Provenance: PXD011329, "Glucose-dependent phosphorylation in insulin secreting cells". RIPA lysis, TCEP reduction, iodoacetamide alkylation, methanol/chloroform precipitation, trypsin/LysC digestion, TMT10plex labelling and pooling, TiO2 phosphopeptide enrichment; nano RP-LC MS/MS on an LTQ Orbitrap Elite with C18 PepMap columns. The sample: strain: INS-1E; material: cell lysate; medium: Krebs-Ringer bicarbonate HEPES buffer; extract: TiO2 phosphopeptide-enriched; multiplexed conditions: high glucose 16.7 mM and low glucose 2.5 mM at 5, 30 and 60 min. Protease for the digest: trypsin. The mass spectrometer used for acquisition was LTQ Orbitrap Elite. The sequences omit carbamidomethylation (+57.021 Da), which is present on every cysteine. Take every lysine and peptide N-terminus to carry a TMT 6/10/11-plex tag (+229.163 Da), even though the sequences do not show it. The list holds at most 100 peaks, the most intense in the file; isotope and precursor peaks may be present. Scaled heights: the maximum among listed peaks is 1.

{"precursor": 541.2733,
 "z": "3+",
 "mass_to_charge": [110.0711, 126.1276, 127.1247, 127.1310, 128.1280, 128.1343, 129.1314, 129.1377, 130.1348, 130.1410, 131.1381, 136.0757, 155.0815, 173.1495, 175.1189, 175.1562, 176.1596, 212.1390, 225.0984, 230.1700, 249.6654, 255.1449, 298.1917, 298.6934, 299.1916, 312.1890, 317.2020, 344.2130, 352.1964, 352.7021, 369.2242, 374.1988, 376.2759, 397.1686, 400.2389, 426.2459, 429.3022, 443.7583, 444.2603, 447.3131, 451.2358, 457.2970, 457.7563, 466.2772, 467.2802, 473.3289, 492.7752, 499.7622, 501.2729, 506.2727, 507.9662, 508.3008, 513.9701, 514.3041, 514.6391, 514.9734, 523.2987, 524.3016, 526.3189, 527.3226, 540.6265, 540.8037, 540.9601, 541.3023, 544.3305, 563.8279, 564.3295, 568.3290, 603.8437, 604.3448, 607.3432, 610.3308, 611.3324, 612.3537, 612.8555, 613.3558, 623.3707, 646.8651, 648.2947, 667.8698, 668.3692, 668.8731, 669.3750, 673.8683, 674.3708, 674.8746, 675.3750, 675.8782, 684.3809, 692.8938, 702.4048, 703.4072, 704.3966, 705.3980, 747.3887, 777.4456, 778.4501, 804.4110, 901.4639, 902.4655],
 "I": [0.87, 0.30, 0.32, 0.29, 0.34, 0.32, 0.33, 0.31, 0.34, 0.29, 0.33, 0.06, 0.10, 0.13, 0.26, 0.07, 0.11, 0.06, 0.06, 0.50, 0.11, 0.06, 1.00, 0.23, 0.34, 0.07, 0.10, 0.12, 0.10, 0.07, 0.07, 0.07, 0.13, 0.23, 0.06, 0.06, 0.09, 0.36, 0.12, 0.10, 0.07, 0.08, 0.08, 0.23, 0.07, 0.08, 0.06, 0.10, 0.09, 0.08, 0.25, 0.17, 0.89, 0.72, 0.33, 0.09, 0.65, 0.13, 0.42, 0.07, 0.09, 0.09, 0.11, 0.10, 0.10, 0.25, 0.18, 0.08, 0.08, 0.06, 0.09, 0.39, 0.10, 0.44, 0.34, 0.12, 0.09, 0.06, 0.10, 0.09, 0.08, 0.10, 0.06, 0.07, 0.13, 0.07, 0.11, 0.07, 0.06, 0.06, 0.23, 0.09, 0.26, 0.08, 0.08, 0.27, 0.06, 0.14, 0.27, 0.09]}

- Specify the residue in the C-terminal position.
  R (arginine).

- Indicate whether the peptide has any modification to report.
  Yes: phosphorylation on S4.

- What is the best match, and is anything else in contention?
  GGLS(ph)PPGHSPGPPR (confidence 99%)

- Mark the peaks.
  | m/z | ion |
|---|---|
| 110.0711 | imm(H) |
| 523.2987 | y(5)+ |
| 230.1700 | whole tag |
| 526.3189 | b(4)-H3PO4+ |
| 610.3308 | y(6)+ |
| 128.1280 | reporter |
| 130.1348 | reporter |
| 131.1381 | reporter |
| 129.1314 | reporter |
| 127.1247 | reporter |
| 128.1343 | reporter |
| 129.1377 | reporter |
| 126.1276 | reporter |
| 127.1310 | reporter |
| 130.1410 | reporter |
| 777.4456 | b(7)-H3PO4+ |
| 901.4639 | y(9)+ |
| 175.1189 | y(1)+ |
| 804.4110 | y(8)+ |
| 524.3016 | y(5)+ M+1 |
| 344.2130 | b(2)+ |
| 499.7622 | y(10)++ |
| 352.1964 | y(3)-NH3+ |
| 611.3324 | y(6)+ M+1 |
| 501.2729 | b(9)-H3PO4++ |
| 902.4655 | y(9)+ M+1 |
| 623.3707 | b(5)-H3PO4+ |
| 429.3022 | a(3)+ |
| 457.2970 | b(3)+ |
| 747.3887 | y(7)+ |
| 457.7563 | b(8)-H3PO4++ |
| 506.2727 | y(5)-NH3+ |
| 369.2242 | y(3)+ |
| 374.1988 | y(7)++ |
| 527.3226 | b(4)-H3PO4+ M+1 |
| 451.2358 | y(9)++ |
| 255.1449 | y(2)-NH3+ |
| 778.4501 | b(7)-H3PO4+ M+1 |
| 426.2459 | y(4)+ |

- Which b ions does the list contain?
  b2 and b3.

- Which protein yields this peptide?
  Potassium/sodium hyperpolarization-activated cyclic nucleotide-gated channel 4 (Hcn4, Q9JKA7), residues 1021 to 1034.